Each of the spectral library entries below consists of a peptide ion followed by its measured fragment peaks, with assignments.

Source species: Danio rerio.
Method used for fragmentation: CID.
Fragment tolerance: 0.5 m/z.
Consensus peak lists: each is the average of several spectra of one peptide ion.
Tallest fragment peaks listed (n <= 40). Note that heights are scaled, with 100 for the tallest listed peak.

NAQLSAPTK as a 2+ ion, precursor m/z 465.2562
> 186.00:22 b(2)
> 226.00:16
> 297.20:20 b(3)-NH3
> 314.20:67 b(3)
> 345.20:40 y(3)
> 363.80:28
> 372.80:18 y(7)^2
> 380.40:19
> 386.20:17
> 396.00:18
> 416.40:47 y(4)
> 421.40:17
> 424.40:17
> 427.20:45 b(4)
> 434.80:16
> 438.20:19
> 446.80:21
> 447.80:47
> 448.40:21
> 448.80:17
> 449.20:19
> 452.80:15
> 455.80:19
> 456.20:40 parent-H2O^2
> 456.80:75
> 457.40:30
> 457.80:20
> 458.20:31
> 459.20:15
> 459.60:22
> 502.80:40
> 503.40:93 y(5)
> 504.40:26 y(5) M+1
> 514.40:17 b(5)
> 615.80:20
> 616.40:100 y(6)
> 617.40:39 y(6) M+1
> 728.40:16
> 744.40:68 y(7)
> 745.60:21 y(7) M+1
How sure: firm, 99%

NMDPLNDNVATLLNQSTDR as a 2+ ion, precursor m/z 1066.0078
> 478.00:30 y(4)
> 720.20:82 y(6)
> 721.20:39 y(6) M+1
> 833.20:80 y(7)
> 834.60:35
> 877.00:22 y(16)-H2O^2
> 877.60:34
> 885.40:24
> 886.20:91 y(16)^2
> 887.00:40
> 887.40:34
> 943.80:41 y(17)^2
> 946.20:49
> 946.60:63 y(8)
> 947.60:41 y(8) M+1
> 979.60:21
> 996.40:31
> 1013.40:35 b(9)
> 1014.40:33
> 1035.80:22
> 1039.80:21
> 1047.60:76 y(9)
> 1048.60:65
> 1049.40:34
> 1055.60:43
> 1057.80:59 parent-NH3^2
> 1058.40:49
> 1118.60:100 y(10)
> 1119.40:51 y(10) M+1
> 1119.80:44
> 1120.80:29
> 1168.40:23 b(11)-NH3
> 1218.60:25
> 1281.40:31
> 1298.40:24 b(12)
> 1331.80:33 y(12)
> 1394.60:24 b(13)-NH3
> 1411.60:24 b(13)
> 1413.60:21
> 1446.60:25 y(13)
How sure: firm, 99%

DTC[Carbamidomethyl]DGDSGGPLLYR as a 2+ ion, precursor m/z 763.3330
> 338.20:100 y(2)
> 339.20:20
> 384.00:18
> 451.40:49 y(3)
> 452.40:22
> 646.40:16 y(12)-H2O^2 or b(6)-H2O
> 655.40:28 y(12)^2
> 655.80:20
> 661.60:30 y(5)
> 662.40:22
> 664.20:17 b(6)
> 687.00:21
> 718.40:29 y(6)
> 719.60:17 y(6) M+1
> 733.20:18 b(7)-H2O
> 745.40:24
> 746.60:17
> 751.40:22 b(7)
> 752.20:16
> 753.80:33
> 754.40:55
> 754.80:59 parent-H2O^2
> 755.80:15
> 775.60:46 y(7)
> 776.40:28 y(7) M+1
> 808.20:16 b(8)
> 862.40:54 y(8)
> 863.40:25 y(8) M+1
> 865.20:22 b(9)
> 1034.60:25 y(10)
> 1035.60:15 y(10) M+1
> 1057.40:15 b(11)-H2O
> 1075.40:22 b(11)
> 1149.60:19 y(11)
> 1152.60:15
> 1170.40:36 b(12)-H2O
> 1171.60:19 b(12)-H2O M+1
> 1188.40:53 b(12)
> 1189.60:26 b(12) M+1
> 1351.60:15 b(13)
How sure: firm, 99%

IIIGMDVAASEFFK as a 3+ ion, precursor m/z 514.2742
> 199.00:16 a(2) or b(4)^2
> 357.60:16
> 358.00:13
> 364.40:20
> 371.60:20 b(7)^2
> 391.20:21
> 400.00:34 y(7)^2
> 407.00:69 b(8)^2
> 407.60:31
> 442.00:29
> 442.60:46 b(9)^2
> 443.00:22
> 486.00:16 b(10)^2
> 500.20:14 a(5)
> 503.00:15
> 507.00:16 y(9)^2
> 508.40:100 parent-H2O^3
> 510.80:14
> 532.60:18
> 533.00:13
> 570.20:18 y(4)
> 570.60:16
> 643.00:16
> 648.60:31
> 649.20:23
> 649.60:14
> 657.20:59 y(5)
> 657.60:73 y(12)^2
> 658.20:65
> 659.00:27
> 661.60:22
> 697.80:15 b(13)^2
> 698.20:14
> 698.60:15
> 728.20:69 y(6)
> 729.20:38 y(6) M+1
> 742.20:41 b(7)
> 743.20:21 b(7) M+1
> 799.20:24 y(7)
> 813.20:26 b(8)
How sure: firm, 99%

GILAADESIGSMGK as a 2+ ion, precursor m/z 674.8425
> 335.20:26 y(3)
> 398.40:18 a(5)
> 422.20:100 y(4)
> 423.20:19 y(4) M+1
> 426.20:21 b(5)
> 461.20:18 y(5)-H2O
> 479.40:73 y(5)
> 480.20:20 y(5) M+1
> 541.40:19 b(6)
> 589.80:46 y(12)^2
> 590.40:25
> 590.80:18
> 591.80:21
> 592.40:39 y(6)
> 652.40:18 b(7)-H2O
> 657.40:19
> 661.00:23
> 663.60:18
> 665.80:58 parent-H2O^2
> 666.40:39
> 666.80:22
> 667.40:32
> 668.00:27
> 757.40:18 b(8)
> 808.40:31 y(8)
> 852.60:21 b(9)-H2O
> 870.60:30 b(9)
> 909.60:23 b(10)-H2O
> 910.60:19
> 923.40:76 y(9)
> 924.40:39 y(9) M+1
> 925.40:18
> 927.60:52 b(10)
> 928.60:24 b(10) M+1
> 994.60:60 y(10)
> 995.60:31 y(10) M+1
> 996.60:29
> 1014.60:22 b(11)
> 1065.60:37 y(11)
> 1066.60:23 y(11) M+1
How sure: firm, 99%